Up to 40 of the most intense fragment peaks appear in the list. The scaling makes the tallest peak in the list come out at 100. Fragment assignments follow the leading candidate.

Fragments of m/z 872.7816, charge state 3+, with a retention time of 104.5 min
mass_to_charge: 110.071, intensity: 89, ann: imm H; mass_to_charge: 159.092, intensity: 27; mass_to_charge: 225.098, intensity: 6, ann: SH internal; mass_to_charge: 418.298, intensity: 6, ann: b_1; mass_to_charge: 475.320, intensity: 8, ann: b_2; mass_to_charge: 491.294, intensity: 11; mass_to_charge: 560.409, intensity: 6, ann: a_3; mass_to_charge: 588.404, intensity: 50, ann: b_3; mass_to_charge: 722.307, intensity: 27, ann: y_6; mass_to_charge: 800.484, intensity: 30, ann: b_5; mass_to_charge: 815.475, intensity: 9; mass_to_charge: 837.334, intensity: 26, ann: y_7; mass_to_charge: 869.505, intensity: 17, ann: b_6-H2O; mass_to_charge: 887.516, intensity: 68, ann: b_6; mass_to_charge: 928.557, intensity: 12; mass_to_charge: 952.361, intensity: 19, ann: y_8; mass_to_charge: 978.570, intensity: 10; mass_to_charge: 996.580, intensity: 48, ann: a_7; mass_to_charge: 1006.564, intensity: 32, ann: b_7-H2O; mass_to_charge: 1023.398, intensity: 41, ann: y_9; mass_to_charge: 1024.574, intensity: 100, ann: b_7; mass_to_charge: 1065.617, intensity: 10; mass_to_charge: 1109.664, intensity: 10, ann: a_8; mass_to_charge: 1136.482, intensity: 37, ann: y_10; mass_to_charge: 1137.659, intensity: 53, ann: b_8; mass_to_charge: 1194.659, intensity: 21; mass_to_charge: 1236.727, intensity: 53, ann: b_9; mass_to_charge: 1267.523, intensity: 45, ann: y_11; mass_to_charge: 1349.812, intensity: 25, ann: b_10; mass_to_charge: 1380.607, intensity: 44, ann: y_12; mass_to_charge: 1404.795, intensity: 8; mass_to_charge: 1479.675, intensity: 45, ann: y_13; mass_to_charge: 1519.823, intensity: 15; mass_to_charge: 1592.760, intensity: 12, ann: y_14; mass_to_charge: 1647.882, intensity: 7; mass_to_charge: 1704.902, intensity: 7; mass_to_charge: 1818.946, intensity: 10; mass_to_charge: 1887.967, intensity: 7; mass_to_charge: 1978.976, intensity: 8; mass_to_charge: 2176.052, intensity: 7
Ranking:
- (+304.21)-LGIPDSHIVLMLADDMAC(+57.02)NAR, 0.99
Elemental formula: C105[13C]7H187N29[15N]2O34S3
Theoretical neutral mass: 2615.3194 Da
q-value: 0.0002
Measured neutral mass: 2615.323 Da

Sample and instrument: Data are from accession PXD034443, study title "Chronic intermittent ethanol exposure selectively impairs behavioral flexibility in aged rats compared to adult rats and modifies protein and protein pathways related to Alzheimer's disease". Sample species: Rattus norvegicus. Recorded for this sample: material: hippocampus; time: young adult (8 weeks old at start); tmt mix: ethanol gavage and water gavage rats; fraction: 6. Cleaved with trypsin. Instrument = Q Exactive HF.